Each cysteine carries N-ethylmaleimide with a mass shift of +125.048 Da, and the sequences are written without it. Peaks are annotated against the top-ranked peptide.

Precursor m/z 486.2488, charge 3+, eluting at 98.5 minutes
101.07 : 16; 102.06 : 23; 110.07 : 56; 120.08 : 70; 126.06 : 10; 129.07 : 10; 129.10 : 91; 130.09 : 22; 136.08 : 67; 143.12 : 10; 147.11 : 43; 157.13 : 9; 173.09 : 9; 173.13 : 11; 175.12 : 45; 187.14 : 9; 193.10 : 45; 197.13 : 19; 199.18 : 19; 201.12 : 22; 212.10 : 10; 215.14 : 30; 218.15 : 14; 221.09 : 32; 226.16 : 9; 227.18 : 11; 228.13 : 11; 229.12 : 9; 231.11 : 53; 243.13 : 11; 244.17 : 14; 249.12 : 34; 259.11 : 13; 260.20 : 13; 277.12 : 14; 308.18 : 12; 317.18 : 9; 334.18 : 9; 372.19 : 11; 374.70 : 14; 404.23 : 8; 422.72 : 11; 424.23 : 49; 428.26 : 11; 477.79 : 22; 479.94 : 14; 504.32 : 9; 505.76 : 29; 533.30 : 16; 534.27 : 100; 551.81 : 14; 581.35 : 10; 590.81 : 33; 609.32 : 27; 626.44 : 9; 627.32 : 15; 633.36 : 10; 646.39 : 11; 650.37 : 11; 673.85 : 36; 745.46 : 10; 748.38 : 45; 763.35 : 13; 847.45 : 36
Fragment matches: 147.11 y(1); 218.15 y(2); 504.32 y(5); 633.36 y(6); 317.18 y(6)^2; 748.38 y(7); 374.70 y(7)^2; 847.45 y(8); 424.23 y(8)^2; 505.76 y(9)^2; 534.27 y(10)^2; 590.81 y(11)^2; 277.12 b(2); 129.10 y(1)-H2O; 130.09 y(1)-NH3; 201.12 y(2)-NH3; 308.18 y(6)-H2O^2; 259.11 b(2)-H2O; 372.19 b(3)-H2O; 102.06 a(1); 249.12 a(2); 193.10 int GY-CO; 221.09 int GY; 334.18 int LGY; 120.08 imm F; 136.08 imm Y
Candidate: EFLGYVDEKASAK
Reliability: very high
Next best: n/a
Modified residues: none
Error: +0.0 ppm
Explained intensity: 58%
Bond coverage: 9 of 12
Source protein: long-chain-fatty-acid--CoA ligase (Fatp1, E1JHE4)
Neutral mass: 1455.725 Da
Residues the ladder does not order: E1-F2, K9-S11

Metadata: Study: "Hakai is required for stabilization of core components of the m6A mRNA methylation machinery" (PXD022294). The sample material stems from Drosophila melanogaster. Sample conditions: strain: S2R+; material: cells; genotype: control knockdown (lacZ dsRNA). Digestion protease: trypsin. Fragmentation: HCD; instrument: Q Exactive Plus.